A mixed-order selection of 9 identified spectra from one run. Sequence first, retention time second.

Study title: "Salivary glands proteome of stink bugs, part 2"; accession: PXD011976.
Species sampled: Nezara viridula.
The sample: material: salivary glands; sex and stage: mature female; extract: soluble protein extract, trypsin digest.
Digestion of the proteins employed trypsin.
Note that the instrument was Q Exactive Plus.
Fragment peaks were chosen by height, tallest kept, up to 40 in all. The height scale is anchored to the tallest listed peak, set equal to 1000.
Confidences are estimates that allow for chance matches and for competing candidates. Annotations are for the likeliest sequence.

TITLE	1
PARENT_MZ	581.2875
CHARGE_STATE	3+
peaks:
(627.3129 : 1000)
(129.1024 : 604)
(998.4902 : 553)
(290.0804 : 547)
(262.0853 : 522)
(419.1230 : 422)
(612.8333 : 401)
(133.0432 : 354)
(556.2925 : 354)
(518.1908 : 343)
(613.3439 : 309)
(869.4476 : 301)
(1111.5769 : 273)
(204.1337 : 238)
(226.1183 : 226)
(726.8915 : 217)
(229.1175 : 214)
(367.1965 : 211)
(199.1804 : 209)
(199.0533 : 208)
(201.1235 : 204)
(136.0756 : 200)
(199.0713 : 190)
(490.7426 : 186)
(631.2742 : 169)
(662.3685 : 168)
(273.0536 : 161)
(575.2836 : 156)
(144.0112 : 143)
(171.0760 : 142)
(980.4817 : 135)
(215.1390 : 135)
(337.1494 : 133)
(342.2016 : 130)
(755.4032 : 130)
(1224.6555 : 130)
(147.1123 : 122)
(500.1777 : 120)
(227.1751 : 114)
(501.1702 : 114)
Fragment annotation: 147.1123: y1 | 204.1337: y2 | 367.1965: y3 | 627.3129: y5 | 755.4032: y6 | 869.4476: y7 | 998.4902: y8 | 1111.5769: y9 | 556.2925: y9++ | 1224.6555: y10 | 612.8333: y10++ | 662.3685: y11++ | 726.8915: y12++ | 290.0804: b2 | 419.1230: b3 | 518.1908: b4 | 631.2742: b5 | 129.1024: y1-H2O | 980.4817: y8-H2O | 490.7426: y8-H2O++ | 500.1777: b4-H2O | 133.0432: a1 | 262.0853: a2 | 575.2836: p-H2O+++ | 199.1804: internal-LI-CO | 201.1235: internal-EV-CO | 227.1751: internal-LI | 229.1175: internal-EV | 342.2016: internal-EVL | 136.0756: Imm-Y
Peptide: C(+57.02)EEVLIENKPYYGK (near certain)
Eluted at 25.3 min

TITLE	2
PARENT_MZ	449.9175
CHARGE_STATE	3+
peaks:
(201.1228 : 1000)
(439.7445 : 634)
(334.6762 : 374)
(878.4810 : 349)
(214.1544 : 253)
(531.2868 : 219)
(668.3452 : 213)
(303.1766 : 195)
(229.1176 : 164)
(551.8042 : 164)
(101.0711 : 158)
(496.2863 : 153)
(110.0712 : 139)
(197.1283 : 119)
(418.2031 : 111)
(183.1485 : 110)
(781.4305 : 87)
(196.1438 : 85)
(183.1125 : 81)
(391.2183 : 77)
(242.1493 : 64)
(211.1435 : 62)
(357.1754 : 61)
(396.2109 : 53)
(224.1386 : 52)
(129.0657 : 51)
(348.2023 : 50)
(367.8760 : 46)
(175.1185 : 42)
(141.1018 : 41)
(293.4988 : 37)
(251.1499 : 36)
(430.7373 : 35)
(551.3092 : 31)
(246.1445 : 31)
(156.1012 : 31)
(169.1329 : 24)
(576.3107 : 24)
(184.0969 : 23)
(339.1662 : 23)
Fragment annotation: 175.1185: y1 | 303.1766: y3 | 418.2031: y4 | 531.2868: y5 | 668.3452: y6 | 334.6762: y6++ | 781.4305: y7 | 391.2183: y7++ | 878.4810: y8 | 439.7445: y8++ | 496.2863: y9++ | 229.1176: b2 | 357.1754: b3 | 430.7373: y8-H2O++ | 551.3092: y10-H2O++ | 339.1662: b3-H2O | 201.1228: a2 | 129.0657: internal-GA | 183.1485: internal-IP-CO | 211.1435: internal-IP | 214.1544: internal-LQ-CO | 242.1493: internal-LQ | 251.1499: internal-LH | 348.2023: internal-PLH | 576.3107: internal-PLHLD | 101.0711: Imm-Q | 110.0712: Imm-H
Peptide: DLQIPLHLDGAR (near certain)
Eluted at 38.2 min

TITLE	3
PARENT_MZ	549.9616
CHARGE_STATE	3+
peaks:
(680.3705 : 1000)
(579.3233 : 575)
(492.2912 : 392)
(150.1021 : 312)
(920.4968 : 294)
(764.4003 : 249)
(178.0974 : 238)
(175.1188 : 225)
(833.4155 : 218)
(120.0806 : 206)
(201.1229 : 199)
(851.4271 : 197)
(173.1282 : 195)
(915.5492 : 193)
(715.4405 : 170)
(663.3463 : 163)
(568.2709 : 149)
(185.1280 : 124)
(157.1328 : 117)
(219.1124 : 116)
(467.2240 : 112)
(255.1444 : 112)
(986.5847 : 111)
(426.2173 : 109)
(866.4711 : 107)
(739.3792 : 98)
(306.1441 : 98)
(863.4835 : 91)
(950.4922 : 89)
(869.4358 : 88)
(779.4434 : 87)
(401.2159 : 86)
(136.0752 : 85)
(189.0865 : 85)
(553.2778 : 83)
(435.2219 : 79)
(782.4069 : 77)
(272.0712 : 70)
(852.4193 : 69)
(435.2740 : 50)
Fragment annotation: 175.1188: y1 | 435.2740: y3 | 492.2912: y4 | 579.3233: y5 | 680.3705: y6 | 779.4434: y7 | 866.4711: y8 | 201.1229: b2 | 467.2240: b4 | 568.2709: b5 | 782.4069: b7 | 869.4358: b8 | 435.2219: b8++ | 663.3463: b6-H2O | 851.4271: b8-H2O | 426.2173: b8-H2O++ | 950.4922: b9-H2O | 173.1282: a2 | 189.0865: internal-TS | 120.0806: Imm-F
Peptide: SIHETLTSVTSGFIR (near certain)
Eluted at 39.1 min

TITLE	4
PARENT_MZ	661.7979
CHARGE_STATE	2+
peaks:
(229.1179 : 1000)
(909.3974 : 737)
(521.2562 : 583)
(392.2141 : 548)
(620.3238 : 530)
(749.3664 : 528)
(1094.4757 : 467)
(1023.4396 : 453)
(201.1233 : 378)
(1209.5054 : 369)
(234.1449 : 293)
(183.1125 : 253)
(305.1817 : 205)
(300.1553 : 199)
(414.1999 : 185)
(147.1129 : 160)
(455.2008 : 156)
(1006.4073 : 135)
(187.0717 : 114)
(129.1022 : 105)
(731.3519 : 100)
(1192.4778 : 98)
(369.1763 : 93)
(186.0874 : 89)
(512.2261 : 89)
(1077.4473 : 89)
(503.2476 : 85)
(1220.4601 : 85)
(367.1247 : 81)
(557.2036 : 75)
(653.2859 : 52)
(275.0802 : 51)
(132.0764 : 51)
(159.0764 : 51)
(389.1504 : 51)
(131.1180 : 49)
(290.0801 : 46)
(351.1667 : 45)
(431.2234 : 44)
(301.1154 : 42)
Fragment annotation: 147.1129: y1 | 234.1449: y2 | 305.1817: y3 | 392.2141: y4 | 521.2562: y5 | 620.3238: y6 | 749.3664: y7 | 909.3974: y8 | 455.2008: y8++ | 1023.4396: y9 | 512.2261: y9++ | 1094.4757: y10 | 1209.5054: y11 | 229.1179: b2 | 300.1553: b3 | 414.1999: b4 | 129.1022: y1-H2O | 503.2476: y5-H2O | 731.3519: y7-H2O | 1006.4073: y9-NH3 | 1077.4473: y10-NH3 | 1192.4778: y11-NH3 | 557.2036: b5-NH3 | 201.1233: a2 | 653.2859: p-NH3++ | 159.0764: internal-SA | 186.0874: internal-AN | 187.0717: internal-DA | 275.0802: internal-NC(+57.02) | 290.0801: internal-C(+57.02)E | 301.1154: internal-DAN | 389.1504: internal-C(+57.02)EV
Peptide: LDANC(+57.02)EVESASK (near certain)
Eluted at 16.0 min

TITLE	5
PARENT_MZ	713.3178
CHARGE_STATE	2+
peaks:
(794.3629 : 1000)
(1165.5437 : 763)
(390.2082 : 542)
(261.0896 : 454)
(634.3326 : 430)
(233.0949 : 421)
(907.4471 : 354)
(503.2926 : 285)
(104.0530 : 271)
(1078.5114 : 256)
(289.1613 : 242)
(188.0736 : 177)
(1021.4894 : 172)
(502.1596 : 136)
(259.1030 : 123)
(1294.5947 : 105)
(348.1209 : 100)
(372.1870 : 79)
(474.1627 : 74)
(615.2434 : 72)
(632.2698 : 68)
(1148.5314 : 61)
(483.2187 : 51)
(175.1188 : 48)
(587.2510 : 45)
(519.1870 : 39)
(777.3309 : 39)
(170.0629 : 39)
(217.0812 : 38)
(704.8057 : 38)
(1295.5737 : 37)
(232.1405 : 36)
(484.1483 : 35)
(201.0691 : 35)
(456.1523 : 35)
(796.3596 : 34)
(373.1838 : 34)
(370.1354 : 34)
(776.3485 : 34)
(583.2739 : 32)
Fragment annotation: 175.1188: y1 | 232.1405: y2 | 289.1613: y3 | 390.2082: y4 | 503.2926: y5 | 634.3326: y6 | 794.3629: y7 | 907.4471: y8 | 1021.4894: y9 | 1078.5114: y10 | 1165.5437: y11 | 583.2739: y11++ | 1294.5947: y12 | 261.0896: b2 | 348.1209: b3 | 519.1870: b5 | 632.2698: b6 | 373.1838: y4-NH3 | 776.3485: y7-H2O | 777.3309: y7-NH3 | 502.1596: b5-NH3 | 615.2434: b6-NH3 | 233.0949: a2 | 704.8057: p-NH3++ | 217.0812: internal-ES | 259.1030: internal-SGN | 372.1870: internal-SGNL | 104.0530: Imm-M
Peptide: MESGNLC(+57.02)MITGGR (near certain)
Eluted at 29.5 min

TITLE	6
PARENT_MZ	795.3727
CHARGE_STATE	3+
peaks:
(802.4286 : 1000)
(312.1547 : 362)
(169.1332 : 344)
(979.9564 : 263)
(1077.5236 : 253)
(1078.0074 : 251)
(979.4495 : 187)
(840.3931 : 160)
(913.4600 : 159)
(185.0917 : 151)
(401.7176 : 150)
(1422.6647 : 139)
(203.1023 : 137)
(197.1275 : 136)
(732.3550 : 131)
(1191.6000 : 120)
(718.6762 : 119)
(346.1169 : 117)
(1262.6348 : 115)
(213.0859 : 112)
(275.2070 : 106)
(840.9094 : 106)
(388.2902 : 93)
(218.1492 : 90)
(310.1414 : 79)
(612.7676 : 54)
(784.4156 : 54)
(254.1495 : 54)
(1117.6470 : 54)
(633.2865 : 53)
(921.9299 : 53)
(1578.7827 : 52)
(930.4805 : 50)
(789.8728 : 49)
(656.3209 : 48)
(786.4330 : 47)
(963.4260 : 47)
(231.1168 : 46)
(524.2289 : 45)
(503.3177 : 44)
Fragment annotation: 275.2070: y2 | 388.2902: y3 | 503.3177: y4 | 802.4286: y7 | 401.7176: y7++ | 930.4805: y8 | 1191.6000: y10 | 1262.6348: y11 | 1422.6647: y12 | 789.8728: y14++ | 921.9299: y16++ | 979.4495: y17++ | 718.6762: y19+++ | 784.4156: y7-H2O | 913.4600: y8-NH3 | 213.0859: b2-H2O | 310.1414: b3-H2O | 524.2289: b5-H2O | 203.1023: a2 | 169.1332: internal-PV-CO | 185.0917: internal-PS | 197.1275: internal-PV | 312.1547: internal-PVD | 346.1169: internal-C(+57.02)AN | 633.2865: internal-PVDYTG | 656.3209: internal-PSDDIK | 979.9564: y17++ 13C
Peptide: ETPVDYTGVC(+57.02)ANFQPSDDIKK (near certain)
Eluted at 32.2 min

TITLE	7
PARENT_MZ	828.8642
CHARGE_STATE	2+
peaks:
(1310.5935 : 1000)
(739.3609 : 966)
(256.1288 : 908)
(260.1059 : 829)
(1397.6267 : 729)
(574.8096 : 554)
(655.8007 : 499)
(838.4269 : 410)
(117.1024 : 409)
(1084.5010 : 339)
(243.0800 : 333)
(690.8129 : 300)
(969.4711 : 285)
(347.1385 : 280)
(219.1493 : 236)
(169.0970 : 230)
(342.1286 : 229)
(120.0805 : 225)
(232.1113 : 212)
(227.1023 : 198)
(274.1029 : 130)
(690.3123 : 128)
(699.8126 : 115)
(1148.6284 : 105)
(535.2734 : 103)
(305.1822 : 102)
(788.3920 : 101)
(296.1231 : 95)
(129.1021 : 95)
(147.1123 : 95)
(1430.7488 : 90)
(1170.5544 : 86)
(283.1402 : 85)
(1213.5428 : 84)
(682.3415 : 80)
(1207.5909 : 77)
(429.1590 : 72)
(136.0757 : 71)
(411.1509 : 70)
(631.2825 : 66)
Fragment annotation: 147.1123: y1 | 305.1822: y3 | 535.2734: y5 | 682.3415: y6 | 739.3609: y7 | 838.4269: y8 | 969.4711: y9 | 1084.5010: y10 | 1213.5428: y11 | 1310.5935: y12 | 655.8007: y12++ | 1397.6267: y13 | 260.1059: b2 | 347.1385: b3 | 129.1021: y1-H2O | 690.3123: y13-H2O++ | 232.1113: a2 | 227.1023: internal-PE | 342.1286: internal-PED | 429.1590: internal-SPED | 120.0805: Imm-F
Peptide: VC(+57.02)SPEDMVGFTESAK (near certain)
Eluted at 33.7 min

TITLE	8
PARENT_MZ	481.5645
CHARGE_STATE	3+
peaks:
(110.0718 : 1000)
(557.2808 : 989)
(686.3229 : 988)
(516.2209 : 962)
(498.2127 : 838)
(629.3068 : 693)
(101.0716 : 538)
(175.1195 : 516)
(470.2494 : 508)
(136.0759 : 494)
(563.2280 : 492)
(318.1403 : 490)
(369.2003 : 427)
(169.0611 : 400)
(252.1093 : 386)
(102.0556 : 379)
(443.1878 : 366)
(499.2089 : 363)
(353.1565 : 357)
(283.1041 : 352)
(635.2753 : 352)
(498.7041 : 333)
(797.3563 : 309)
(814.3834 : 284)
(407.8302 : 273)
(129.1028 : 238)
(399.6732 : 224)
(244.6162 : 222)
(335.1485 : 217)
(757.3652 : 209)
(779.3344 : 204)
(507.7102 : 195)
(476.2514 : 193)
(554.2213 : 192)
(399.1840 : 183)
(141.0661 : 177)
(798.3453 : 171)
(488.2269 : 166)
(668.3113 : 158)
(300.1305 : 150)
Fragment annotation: 175.1195: y1 | 369.2003: y3 | 470.2494: y4 | 557.2808: y5 | 686.3229: y6 | 814.3834: y7 | 252.1093: b2 | 353.1565: b3 | 516.2209: b4 | 629.3068: b5 | 757.3652: b6 | 668.3113: y6-H2O | 797.3563: y7-NH3 | 399.1840: y7-NH3++ | 335.1485: b3-H2O | 498.2127: b4-H2O | 488.2269: a4 | 101.0716: Imm-Q | 102.0556: Imm-E | 110.0718: Imm-H | 136.0759: Imm-Y
Peptide: HNTYLQESTGHR (near certain)
Eluted at 12.9 min

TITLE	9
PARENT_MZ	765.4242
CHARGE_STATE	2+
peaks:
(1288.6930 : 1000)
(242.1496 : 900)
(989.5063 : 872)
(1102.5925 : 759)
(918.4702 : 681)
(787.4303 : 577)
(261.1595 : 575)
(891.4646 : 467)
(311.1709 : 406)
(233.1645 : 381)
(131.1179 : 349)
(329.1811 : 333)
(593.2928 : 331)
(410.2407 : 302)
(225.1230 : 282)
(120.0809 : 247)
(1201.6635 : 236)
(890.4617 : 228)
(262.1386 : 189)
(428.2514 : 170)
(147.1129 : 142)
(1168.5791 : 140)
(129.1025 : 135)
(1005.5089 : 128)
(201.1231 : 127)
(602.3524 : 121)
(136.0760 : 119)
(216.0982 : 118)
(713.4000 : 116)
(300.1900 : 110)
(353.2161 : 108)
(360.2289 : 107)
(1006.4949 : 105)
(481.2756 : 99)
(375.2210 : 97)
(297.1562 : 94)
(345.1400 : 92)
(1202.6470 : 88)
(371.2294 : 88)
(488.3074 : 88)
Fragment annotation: 147.1129: y1 | 262.1386: y2 | 375.2210: y3 | 488.3074: y4 | 602.3524: y5 | 787.4303: y7 | 918.4702: y8 | 989.5063: y9 | 1102.5925: y10 | 1201.6635: y11 | 1288.6930: y12 | 242.1496: b2 | 329.1811: b3 | 428.2514: b4 | 129.1025: y1-H2O | 225.1230: b2-NH3 | 311.1709: b3-H2O | 410.2407: b4-H2O | 216.0982: internal-QS | 300.1900: internal-SVL | 371.2294: internal-SVLA
Peptide: IQSVLAMGQNLIDK (near certain)
Eluted at 44.6 min